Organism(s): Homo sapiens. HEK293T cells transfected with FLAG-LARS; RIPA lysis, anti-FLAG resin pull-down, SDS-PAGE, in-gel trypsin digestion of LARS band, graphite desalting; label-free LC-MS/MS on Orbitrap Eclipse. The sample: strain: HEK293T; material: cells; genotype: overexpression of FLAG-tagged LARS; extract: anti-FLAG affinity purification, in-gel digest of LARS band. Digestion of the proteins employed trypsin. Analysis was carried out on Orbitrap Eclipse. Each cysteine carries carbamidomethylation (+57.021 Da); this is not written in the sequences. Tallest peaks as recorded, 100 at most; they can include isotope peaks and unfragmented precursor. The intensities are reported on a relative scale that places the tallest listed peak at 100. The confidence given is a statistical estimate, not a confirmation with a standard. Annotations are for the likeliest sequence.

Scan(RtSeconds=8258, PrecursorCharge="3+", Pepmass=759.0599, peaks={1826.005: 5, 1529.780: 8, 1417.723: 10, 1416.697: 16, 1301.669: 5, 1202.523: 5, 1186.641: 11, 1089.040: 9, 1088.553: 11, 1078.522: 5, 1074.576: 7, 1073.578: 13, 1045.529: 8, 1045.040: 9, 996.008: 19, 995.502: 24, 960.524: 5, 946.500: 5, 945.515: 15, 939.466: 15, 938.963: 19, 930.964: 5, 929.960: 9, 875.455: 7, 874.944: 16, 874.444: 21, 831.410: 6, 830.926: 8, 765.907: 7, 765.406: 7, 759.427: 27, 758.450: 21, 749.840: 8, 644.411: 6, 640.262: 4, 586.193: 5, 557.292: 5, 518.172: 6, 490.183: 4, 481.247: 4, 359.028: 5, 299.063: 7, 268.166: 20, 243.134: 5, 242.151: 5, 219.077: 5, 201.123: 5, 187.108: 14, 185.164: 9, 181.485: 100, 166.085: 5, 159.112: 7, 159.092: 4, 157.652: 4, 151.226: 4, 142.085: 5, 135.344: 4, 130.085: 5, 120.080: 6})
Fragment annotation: y5 644.411 | y7 +WD 945.515 | y8 +Q 1073.578 | y9 +L 1186.641 | y10 +D 1301.669 | y11 +D 1416.697 | y12 +I 1529.780 | y12++ 765.406 | y13++ +M 830.926 | y14++ +S 874.444 | y15++ +E 938.963 | y16++ +L 995.502 | y17++ +V 1045.040 | y18++ +S 1088.553 | b2 +VS 187.108 | y15-H2O++ 929.960 | b3-H2O 268.166 | a2 159.112 | int. LQ 242.151 | int. LE 243.134 | Imm-W 159.092 | y12++ 13C 765.907 | y14++ 13C 874.944 | y15++ 13C 939.466 | y16++ 13C 996.008 | y8 13C 1074.576
Likeliest peptide: VSVLESMIDDLQWDIDKIR - secure, 99%
Calculated mass: 2274.1566 Da; Explained intensity: 49%; Cleavages seen: 13 of 18; Taxon: Homo sapiens; Neutral mass: 2274.158 Da; Order taken from the database: W13-D14, I15-R19